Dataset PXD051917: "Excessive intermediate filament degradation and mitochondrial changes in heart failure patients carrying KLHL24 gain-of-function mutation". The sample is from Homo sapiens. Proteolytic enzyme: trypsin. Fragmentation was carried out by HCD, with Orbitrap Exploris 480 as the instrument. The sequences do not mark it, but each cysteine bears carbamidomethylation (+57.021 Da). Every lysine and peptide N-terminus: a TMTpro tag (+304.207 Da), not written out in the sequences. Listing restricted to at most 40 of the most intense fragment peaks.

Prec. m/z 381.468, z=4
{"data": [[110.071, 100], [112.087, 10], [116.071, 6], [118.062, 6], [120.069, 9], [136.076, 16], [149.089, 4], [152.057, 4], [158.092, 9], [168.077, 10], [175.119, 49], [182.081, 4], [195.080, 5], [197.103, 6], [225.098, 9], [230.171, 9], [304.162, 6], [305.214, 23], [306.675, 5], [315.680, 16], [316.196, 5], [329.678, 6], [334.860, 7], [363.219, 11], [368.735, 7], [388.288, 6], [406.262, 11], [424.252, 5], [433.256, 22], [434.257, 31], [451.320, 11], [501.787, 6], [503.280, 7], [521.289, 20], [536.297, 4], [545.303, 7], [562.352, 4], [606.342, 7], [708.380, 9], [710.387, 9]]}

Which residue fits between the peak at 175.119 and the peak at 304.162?
Delta = 129.043; match: glutamate (E) (residue mass 129.043).

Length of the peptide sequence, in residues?
7 residues.

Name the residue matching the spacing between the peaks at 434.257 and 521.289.
Observed difference: 87.032. Matching residue: serine (S). Residue mass: 87.032.

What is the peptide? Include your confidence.
ESHEKER (confidence 99%)

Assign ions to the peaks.
110.071 is imm. H; 112.087 is imm. R-NH3; 158.092 is y(1)-NH3; 175.119 is y(1); 197.103 is internal SH-CO; 225.098 is internal SH; 304.162 is y(2); 305.214 is whole tag; 329.678 is b(3)++; 334.860 is y(5)+++; 368.735 is y(3)++; 406.262 is a(1); 424.252 is y(4)-H2O++; 433.256 is y(4)++; 434.257 is b(1); 501.787 is y(5)++; 503.280 is b(2)-H2O; 521.289 is b(2); 536.297 is y(6)-H2O++; 545.303 is y(6)++; 562.352 is internal EK